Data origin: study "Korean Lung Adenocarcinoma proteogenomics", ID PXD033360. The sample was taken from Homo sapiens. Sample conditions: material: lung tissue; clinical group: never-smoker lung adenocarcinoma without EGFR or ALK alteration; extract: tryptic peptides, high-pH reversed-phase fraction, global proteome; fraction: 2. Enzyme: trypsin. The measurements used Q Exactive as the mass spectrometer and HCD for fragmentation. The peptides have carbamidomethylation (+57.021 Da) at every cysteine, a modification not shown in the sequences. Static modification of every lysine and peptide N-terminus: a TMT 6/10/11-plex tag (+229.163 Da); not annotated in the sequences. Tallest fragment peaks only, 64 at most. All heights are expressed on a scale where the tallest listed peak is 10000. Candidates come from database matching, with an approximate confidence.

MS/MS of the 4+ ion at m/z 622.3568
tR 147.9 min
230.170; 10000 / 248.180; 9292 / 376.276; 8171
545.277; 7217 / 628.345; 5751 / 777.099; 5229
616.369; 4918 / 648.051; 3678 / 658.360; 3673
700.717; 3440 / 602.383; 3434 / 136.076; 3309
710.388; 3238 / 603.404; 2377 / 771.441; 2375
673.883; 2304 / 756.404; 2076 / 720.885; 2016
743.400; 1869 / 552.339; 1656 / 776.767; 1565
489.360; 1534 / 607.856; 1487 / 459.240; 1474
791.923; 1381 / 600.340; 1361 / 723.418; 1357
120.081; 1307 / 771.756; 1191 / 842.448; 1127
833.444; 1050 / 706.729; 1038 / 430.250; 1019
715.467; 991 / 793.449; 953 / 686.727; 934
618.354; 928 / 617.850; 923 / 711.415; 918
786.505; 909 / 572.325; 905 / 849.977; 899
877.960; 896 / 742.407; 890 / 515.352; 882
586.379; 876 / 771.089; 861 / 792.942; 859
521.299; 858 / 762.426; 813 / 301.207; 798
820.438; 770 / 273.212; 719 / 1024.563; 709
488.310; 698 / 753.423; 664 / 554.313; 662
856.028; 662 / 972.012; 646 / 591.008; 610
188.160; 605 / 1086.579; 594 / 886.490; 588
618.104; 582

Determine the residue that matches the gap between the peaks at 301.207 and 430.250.
Subtraction gives 129.043, which matches the residue mass of glutamate (E) (129.043).

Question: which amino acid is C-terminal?
Lysine (K)

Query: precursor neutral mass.
Neutral mass: 2485.398 Da; formula: (m/z − 1.00728) × 4.

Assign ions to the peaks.
y_1 376.276
y_7^2+ 488.310
y_9^2+ 552.339
y_10^2+ 616.369
y_11^2+ 673.883
y_12^2+ 723.418
y_16^3+ 648.051
b_1 301.207
b_2 430.250
b_3 545.277
b_4 658.360
b_5 771.441
b_7^2+ 521.299
b_9^2+ 628.345
b_11^2+ 720.885
b_12^2+ 756.404
b_13^2+ 791.923
b_14^2+ 842.448
b_15^2+ 877.960
y_2-NH3 515.352
y_3-NH3 602.383
y_4-NH3 715.467
y_5-NH3 786.505
y_10-NH3^2+ 607.856
y_14-NH3^2+ 849.977
b_7-NH3 1024.563
b_14-H2O^2+ 833.444
a_1 273.212
precursor-H2O^4+ 617.850
precursor-NH3^4+ 618.104
cleaved tag 230.170
precursor-NH3^4+ isotope 618.354

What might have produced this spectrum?
AEDLLNRVDQGAATALSRK, 0.99

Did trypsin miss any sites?
The missed-cleavage count is 2, with no cut after R7 and R18.

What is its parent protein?
Golgin subfamily A member 5 (GOLGA5, Q8TBA6), residues 11 to 29.

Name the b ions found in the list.
b1, b2, b3, b4, b5, b7, b9, b11, b12, b13, b14 and b15.